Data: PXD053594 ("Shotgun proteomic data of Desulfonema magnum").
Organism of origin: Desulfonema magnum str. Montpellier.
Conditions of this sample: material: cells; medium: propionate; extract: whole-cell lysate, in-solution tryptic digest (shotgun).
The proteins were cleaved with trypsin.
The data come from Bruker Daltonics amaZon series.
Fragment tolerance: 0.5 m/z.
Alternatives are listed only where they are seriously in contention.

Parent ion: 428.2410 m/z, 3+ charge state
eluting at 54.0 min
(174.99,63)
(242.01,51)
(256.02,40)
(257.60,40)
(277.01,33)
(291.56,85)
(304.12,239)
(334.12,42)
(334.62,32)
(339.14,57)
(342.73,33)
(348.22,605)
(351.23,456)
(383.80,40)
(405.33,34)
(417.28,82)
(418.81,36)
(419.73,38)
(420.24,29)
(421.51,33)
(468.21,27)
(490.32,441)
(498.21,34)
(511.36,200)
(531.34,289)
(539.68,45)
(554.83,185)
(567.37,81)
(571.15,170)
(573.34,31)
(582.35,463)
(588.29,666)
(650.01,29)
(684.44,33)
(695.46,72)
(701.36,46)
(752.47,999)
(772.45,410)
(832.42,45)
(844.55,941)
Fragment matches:
| m/z | ion |
|---|---|
| 304.12 | y2+ +ER |
| 417.28 | y3+ +L |
| 531.34 | y4+ +N |
| 588.29 | y5+ +G |
| 701.36 | y6+ +I |
| 351.23 | y6++ |
| 772.45 | y7+ +A |
| 511.36 | b5+ |
| 582.35 | b6+ +A |
| 291.56 | b6++ |
| 695.46 | b7+ +I |
| 348.22 | b7++ |
| 752.47 | b8+ +G |
| 490.32 | b10++ +NL |
| 554.83 | b11++ +E |
| 684.44 | y6-NH3+ |
Proposed peptide: KGEPVAIGNLER
Confidence in the match: confident, 99%
Modified residues: none
Molecular formula: C55H95N17O18
Monoisotopic mass: 1281.7041 Da
Mass error: -2.3 ppm
Intensity explained: 72%
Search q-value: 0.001
Source protein: Glutamate synthase (NADPH), homotetrameric (dnm_073720, A0A975BU42)
Location: 113-124
Organism: Desulfonema magnum
Residues the ladder does not order: K1-V5